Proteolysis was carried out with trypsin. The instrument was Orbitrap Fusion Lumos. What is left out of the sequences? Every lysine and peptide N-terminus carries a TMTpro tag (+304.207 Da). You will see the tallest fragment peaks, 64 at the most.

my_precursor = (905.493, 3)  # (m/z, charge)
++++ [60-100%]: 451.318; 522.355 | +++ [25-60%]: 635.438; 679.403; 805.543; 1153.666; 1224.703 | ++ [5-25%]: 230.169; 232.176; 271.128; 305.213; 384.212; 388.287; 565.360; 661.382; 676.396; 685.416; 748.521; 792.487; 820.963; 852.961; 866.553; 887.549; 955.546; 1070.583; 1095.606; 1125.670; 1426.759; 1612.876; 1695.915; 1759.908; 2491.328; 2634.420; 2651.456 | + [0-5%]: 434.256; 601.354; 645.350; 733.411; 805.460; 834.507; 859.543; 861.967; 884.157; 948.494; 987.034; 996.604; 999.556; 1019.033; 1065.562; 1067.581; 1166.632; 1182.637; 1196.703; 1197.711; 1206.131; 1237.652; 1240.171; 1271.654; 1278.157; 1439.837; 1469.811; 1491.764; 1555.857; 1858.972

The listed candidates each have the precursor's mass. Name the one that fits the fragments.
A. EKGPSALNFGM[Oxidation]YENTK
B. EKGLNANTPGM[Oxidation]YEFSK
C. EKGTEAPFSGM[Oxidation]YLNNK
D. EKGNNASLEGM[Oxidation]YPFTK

Chosen: C (EKGTEAPFSGM[Oxidation]YLNNK). In terms of matched b and y ions, the counts are 4 for A, 4 for B, 13 for C and 3 for D.

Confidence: confident
Ions assigned: 305.213 [cleaved tag] | 434.256 [b1] | 451.318 [y1] | 565.360 [y2] | 661.382 [b7++] | 679.403 [y3] | 792.487 [y4] | 866.553 [b2] | 884.157 [precursor-CH4SO+++] | 955.546 [y5] | 1095.606 [y7-CH4SO] | 1125.670 [a5] | 1153.666 [b5] | 1182.637 [y8-CH4SO] | 1196.703 [a6] | 1197.711 [a6 13C] | 1224.703 [b6] | 1426.759 [y10-CH4SO] | 1555.857 [b9] | 1612.876 [b10] | 1695.915 [b11-CH4SO] | 1759.908 [b11] | 1858.972 [b12-CH4SO]